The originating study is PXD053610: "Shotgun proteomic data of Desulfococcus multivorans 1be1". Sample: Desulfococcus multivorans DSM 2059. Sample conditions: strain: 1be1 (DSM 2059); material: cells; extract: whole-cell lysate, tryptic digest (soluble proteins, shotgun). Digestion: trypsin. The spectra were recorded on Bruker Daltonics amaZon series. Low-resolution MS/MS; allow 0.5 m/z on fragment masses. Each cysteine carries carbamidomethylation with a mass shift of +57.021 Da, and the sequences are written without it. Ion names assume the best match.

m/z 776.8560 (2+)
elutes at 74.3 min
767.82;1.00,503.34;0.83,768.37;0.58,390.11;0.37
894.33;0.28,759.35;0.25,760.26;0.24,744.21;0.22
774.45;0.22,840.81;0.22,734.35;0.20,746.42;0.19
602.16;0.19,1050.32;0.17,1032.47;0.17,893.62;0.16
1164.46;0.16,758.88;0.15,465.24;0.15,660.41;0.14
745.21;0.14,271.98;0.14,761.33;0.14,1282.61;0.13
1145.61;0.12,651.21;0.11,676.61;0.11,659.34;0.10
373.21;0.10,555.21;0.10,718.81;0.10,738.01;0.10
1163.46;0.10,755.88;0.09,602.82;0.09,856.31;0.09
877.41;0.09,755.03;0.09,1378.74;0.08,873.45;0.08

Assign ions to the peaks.
y3 +TNR 390.11, y4 +I 503.34, y6 +GV 659.34, y7 +D 774.45, y8 +V 873.45, b4 465.24, b9 894.33, b11 +GV 1050.32, b12 +I 1163.46, b14 +TN 1378.74, y3-NH3 373.21, b11-H2O 1032.47, b12-H2O 1145.61, y5 or y12^2 602.16, precursor-H2O^2 767.82

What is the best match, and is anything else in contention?
AYDDGGTVDGVITNR, probability 99%

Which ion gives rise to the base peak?
m/z 767.82, ion precursor-H2O^2, the whole peptide after loss of water.

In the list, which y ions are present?
y3, y4, y6, y7 and y8.

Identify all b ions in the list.
b4, b9, b11, b12 and b14.

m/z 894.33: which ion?
m/z 894.33 is identified as b9, representing the first 9 residues (AYDDGGTVD), charge 1+.